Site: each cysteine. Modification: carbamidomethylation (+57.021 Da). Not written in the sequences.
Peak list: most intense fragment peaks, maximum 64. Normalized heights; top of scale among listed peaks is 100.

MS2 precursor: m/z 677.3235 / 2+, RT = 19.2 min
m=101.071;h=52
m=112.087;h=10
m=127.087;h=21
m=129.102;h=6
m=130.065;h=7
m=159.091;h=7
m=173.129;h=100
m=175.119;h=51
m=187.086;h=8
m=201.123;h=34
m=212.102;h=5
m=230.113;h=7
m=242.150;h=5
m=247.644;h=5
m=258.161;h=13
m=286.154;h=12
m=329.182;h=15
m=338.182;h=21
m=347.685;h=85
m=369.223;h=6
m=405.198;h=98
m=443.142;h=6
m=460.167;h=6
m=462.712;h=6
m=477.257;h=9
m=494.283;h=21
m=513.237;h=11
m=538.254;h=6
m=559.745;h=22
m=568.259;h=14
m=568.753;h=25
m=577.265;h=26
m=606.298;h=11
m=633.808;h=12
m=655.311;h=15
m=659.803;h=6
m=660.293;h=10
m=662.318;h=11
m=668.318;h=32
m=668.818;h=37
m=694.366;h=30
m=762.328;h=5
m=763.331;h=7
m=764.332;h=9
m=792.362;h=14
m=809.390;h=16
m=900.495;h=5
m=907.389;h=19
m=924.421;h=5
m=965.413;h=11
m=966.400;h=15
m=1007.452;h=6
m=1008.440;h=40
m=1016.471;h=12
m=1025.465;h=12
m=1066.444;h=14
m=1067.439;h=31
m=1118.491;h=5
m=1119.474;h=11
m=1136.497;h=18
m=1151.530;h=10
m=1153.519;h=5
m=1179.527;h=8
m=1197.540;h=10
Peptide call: SLQTDDAERYR
Estimated probability: 99%
Elemental formula: C55H88N18O22
Monoisotopic mass: 1352.6321 Da
Matched intensity: 76%
Cleavages seen: 9 of 10
Protein: Chaperone protein HtpG (htpG, Q0RIP0)
Protein positions: 378-388
Fragment ions:
* 101.071 = immonium Q
* 112.087 = immonium R-NH3
* 173.129 = a2
* 175.119 = y1
* 201.123 = b2
* 212.102 = int. QT-H2O
* 230.113 = int. QT
* 242.150 = int. LQ
* 329.182 = b3
* 338.182 = y2
* 347.685 = y5²⁺
* 405.198 = y6²⁺
* 460.167 = int. QTDD
* 462.712 = y7²⁺
* 477.257 = y3-NH3
* 494.283 = y3
* 513.237 = y8²⁺
* 568.259 = y9-H2O²⁺
* 568.753 = y9-NH3²⁺
* 577.265 = y9²⁺
* 606.298 = y4-NH3
* 633.808 = y10²⁺
* 668.318 = parent-H2O²⁺
* 668.818 = parent-H2O²⁺ isotope
* 694.366 = y5
* 792.362 = y6-NH3
* 809.390 = y6
* 907.389 = y7-NH3
* 924.421 = y7
* 1007.452 = y8-H2O
* 1008.440 = y8-NH3
* 1016.471 = b9
* 1025.465 = y8
* 1136.497 = y9-NH3
* 1151.530 = a10
* 1153.519 = y9
* 1179.527 = b10

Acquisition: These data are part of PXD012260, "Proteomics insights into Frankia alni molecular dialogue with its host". Organism(s): Frankia alni ACN14a. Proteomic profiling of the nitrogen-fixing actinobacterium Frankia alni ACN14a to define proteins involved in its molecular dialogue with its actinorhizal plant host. Sample conditions: strain: ACN14a. Digestion: trypsin. Source instrument: Q Exactive.